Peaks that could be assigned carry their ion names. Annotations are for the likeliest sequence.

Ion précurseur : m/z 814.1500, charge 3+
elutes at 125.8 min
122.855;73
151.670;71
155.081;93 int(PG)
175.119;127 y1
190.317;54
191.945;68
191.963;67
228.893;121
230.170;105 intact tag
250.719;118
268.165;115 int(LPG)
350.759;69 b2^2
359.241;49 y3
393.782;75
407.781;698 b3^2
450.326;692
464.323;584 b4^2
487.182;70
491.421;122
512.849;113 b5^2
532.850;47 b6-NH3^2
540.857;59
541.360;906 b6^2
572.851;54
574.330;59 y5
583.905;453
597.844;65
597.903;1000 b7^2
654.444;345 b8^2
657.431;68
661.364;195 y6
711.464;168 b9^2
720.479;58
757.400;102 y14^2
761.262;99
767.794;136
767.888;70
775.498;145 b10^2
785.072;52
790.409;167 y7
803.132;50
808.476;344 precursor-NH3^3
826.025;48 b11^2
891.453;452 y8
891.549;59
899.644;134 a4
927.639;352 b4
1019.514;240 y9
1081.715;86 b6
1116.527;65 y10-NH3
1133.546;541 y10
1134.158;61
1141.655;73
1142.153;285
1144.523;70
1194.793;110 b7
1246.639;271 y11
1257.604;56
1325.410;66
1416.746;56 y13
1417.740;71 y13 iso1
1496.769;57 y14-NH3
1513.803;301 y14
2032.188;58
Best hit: [+229.1629]-K[+229.1629]LNLPGIINQTESSQLAR
Reliability: almost certain, 99%
Monoisotopic mass: 2439.4215 Da
Mass error: +2.7 ppm
From protein: Dihydroorotase (pyrC, A0A7Y7QH69)
Residues: 195-212
Taxon: Lacticaseibacillus rhamnosus

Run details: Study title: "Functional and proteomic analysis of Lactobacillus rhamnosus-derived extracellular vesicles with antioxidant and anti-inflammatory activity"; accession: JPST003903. The sample was taken from Lacticaseibacillus rhamnosus. Sample details: strain: BS-Pro-8 (KCTC 15876BP); material: bacterial vesicles (extracellular vesicles and cell-derived vesicles, pooled); method: TMT 6-plex, nano-LC C18, Orbitrap Exploris 480; tmt channels: extracellular vesicles and cell-derived vesicles. Cleaved with trypsin. Fragmentation = HCD.